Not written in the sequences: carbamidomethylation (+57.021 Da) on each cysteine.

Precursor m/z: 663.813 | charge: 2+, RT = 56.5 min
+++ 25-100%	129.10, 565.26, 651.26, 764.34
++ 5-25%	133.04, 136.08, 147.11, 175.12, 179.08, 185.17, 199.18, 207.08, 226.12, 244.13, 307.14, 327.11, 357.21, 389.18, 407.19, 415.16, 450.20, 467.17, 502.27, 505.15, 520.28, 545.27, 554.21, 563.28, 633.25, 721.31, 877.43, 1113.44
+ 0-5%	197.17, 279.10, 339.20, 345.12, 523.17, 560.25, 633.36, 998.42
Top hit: [Carbamyl]-YDKIIPSCCK
Confidence: 0.99
Modified residues: carbamylation on the N-terminus
Calculated monoisotopic mass: 1325.6108 Da
Bonds covered: 8 of 9
Taxon: Homo sapiens
Residues the ladder does not order: D2-K3
Peak identities: 129.10 is y1-H2O+ | 133.04 is Imm-C(cam) | 136.08 is Imm-Y | 147.11 is y1+ | 179.08 is a1+ | 207.08 is b1+ | 244.13 is int(DK) | 307.14 is y2+ | 327.11 is int(PSC-H2O) | 345.12 is int(PSC) | 357.21 is int(DKI) | 450.20 is b3+ | 467.17 is y3+ | 505.15 is int(PSCC) | 545.27 is b4-H2O+ | 554.21 is y4+ | 563.28 is b4+ | 633.25 is y5-H2O+ | 651.26 is y5+ | 764.34 is y6+ | 877.43 is y7+

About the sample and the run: Biological source: Homo sapiens. Conditions of this sample: clinical group: histologically normal; time: fetal; material: heart; extract: basic reversed-phase peptide fractionation; method: basic reversed-phase fractionation, LTQ Orbitrap Elite; fraction: 13. For digestion, trypsin was used. Fragmentation technique: HCD.